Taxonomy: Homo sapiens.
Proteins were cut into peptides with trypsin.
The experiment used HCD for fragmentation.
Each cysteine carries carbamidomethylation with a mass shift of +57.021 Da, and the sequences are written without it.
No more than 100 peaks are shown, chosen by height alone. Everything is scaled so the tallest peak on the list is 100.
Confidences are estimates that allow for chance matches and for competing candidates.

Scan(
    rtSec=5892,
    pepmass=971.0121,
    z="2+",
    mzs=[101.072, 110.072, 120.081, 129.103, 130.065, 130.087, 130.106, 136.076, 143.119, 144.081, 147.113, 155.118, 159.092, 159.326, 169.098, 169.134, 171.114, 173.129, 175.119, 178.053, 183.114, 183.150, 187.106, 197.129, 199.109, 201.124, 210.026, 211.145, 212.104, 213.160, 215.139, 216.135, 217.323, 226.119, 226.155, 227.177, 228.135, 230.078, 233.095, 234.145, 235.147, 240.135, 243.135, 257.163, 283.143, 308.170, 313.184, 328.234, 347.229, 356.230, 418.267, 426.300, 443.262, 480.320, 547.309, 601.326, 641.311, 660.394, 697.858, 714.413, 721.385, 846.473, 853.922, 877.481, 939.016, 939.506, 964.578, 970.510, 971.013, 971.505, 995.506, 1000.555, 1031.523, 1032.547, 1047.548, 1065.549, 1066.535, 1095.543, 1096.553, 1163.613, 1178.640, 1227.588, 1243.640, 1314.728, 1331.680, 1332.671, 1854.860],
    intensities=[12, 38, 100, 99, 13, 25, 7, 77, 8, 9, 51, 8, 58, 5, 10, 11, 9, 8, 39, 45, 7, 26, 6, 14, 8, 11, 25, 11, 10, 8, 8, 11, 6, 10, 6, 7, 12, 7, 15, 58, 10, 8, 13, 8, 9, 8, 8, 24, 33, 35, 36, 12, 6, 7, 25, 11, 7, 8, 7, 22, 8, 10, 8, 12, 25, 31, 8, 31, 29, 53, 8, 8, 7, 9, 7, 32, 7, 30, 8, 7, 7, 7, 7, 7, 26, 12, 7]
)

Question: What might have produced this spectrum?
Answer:
1. KGAVSSALYM[Oxidation]AWLEALSK (0.99)

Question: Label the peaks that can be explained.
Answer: 129.103 (y1-H2O+); 130.087 (y1-NH3+); 130.106 (y1-H2O+ isotope); 136.076 (imm(Y)); 147.113 (y1+); 159.092 (imm(W)); 169.098 (b2-NH3+); 216.135 (y2-H2O+); 228.135 (int(GAV)); 234.145 (y2+); 235.147 (y2+ isotope); 240.135 (b3-NH3+); 257.163 (b3+); 328.234 (a4+); 347.229 (y3+); 356.230 (b4+); 418.267 (y4+); 443.262 (b5+); 547.309 (y5+); 601.326 (b7+); 641.311 (b12++); 660.394 (y6+); 697.858 (b13++); 714.413 (b8+); 846.473 (y7+); 877.481 (b9+); 939.016 (p-CH4SO++); 971.013 (p++); 1095.543 (b11+); 1096.553 (b11+ isotope); 1163.613 (y10-CH4SO+)

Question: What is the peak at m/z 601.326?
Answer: Ion: b7+. m/z: 601.326. Corresponds to the first 7 residues (KGAVSSA), charge 1+.

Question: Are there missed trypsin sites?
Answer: 1, after K1.

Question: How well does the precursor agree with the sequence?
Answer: Calculated m/z 971.0111 implies an error of +1.0 ppm.